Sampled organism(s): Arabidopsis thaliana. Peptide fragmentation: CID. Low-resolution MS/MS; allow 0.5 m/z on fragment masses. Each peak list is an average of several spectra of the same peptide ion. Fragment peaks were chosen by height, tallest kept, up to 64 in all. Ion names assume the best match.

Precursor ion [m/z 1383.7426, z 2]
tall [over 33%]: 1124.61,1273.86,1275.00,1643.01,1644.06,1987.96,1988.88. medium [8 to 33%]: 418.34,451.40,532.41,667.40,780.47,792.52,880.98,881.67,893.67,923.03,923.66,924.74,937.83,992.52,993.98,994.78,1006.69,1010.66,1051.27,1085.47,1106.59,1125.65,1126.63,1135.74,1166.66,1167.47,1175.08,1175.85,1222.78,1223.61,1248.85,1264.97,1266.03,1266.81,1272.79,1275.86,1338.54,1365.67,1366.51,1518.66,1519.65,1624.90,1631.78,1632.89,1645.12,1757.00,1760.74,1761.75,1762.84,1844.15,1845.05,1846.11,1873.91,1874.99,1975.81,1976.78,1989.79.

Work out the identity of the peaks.
y1	451.40
y3	667.40
y4	780.47
y5	893.67
y6	1006.69
y7	1135.74
y8	1248.85
y11	1643.01
y12	1757.00
y17²⁺	1175.08
b1	418.34
b2	532.41
b4	792.52
b6	1010.66
b7	1124.61
b10	1518.66
b11	1631.78
b12	1760.74
b12²⁺	880.98
b13	1873.91
b14²⁺	993.98
y11-H2O	1624.90
b6-H2O	992.52
b7-H2O	1106.59
b7 13C	1125.65
b10 13C	1519.65
b11 13C	1632.89
y11 13C	1644.06
b12 13C	1761.75
b13 13C	1874.99

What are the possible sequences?
1. (itraq8)-INPYMSNPC(cam)HIELILSEK(itraq8) (confidence 99%)

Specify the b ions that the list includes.
b1, b2, b4, b6, b7, b10, b11, b12, b13 and b14.

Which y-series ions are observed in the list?
y1, y3, y4, y5, y6, y7, y8, y11, y12 and y17.